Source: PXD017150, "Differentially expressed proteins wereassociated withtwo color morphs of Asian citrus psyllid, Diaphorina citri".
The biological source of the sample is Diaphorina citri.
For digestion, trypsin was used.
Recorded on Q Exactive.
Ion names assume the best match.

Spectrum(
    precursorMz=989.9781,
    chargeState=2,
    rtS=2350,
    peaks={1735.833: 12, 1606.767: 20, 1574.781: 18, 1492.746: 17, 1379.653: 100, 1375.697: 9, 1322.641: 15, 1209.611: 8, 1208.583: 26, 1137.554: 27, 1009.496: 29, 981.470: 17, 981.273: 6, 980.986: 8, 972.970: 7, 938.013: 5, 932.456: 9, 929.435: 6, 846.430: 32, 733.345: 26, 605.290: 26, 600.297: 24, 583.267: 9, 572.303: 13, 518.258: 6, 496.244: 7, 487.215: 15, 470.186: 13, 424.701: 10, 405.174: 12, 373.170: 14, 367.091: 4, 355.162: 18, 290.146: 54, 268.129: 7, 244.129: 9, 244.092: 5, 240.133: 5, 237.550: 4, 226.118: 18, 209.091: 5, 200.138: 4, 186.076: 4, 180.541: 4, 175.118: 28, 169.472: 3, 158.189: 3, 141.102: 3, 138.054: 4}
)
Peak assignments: [(175.118, "y1 +R"), (290.146, "y2 +D"), (405.174, "y3 +D"), (518.258, "y4 +L"), (605.290, "y5 +S"), (733.345, "y6 +Q"), (846.430, "y7 +L"), (1009.496, "y8 +Y"), (1137.554, "y9 +Q"), (1208.583, "y10 +A"), (1322.641, "y11 +N"), (1379.653, "y12 +G"), (1492.746, "y13 +I"), (1606.767, "y14 +N"), (1735.833, "y15 +E"), (932.456, "y16²⁺ +K"), (244.129, "b2 +DK"), (373.170, "b3 +E"), (487.215, "b4 +N"), (600.297, "b5 +I"), (1574.781, "b14"), (496.244, "y8-H2O²⁺"), (226.118, "b2-H2O"), (355.162, "b3-H2O"), (470.186, "b4-NH3"), (583.267, "b5-NH3"), (572.303, "a5"), (980.986, "prec-H2O²⁺"), (981.470, "prec-NH3²⁺"), (244.092, "EN internal")]
First choice: DKENIGNAQYLQSLDDR
Certainty: 99%
Competing matches: none
Elemental formula: C82H131N25O32; Explained intensity: 86%; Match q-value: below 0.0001; Protein: Succinate dehydrogenase [ubiquinone] iron-sulfur subunit, mitochondrial (LOC103507414, A0A1S4E9C4); Position in protein: 89-105; Protein's organism: Diaphorina citri; Measured neutral mass: 1977.942 Da; Order taken from the database: none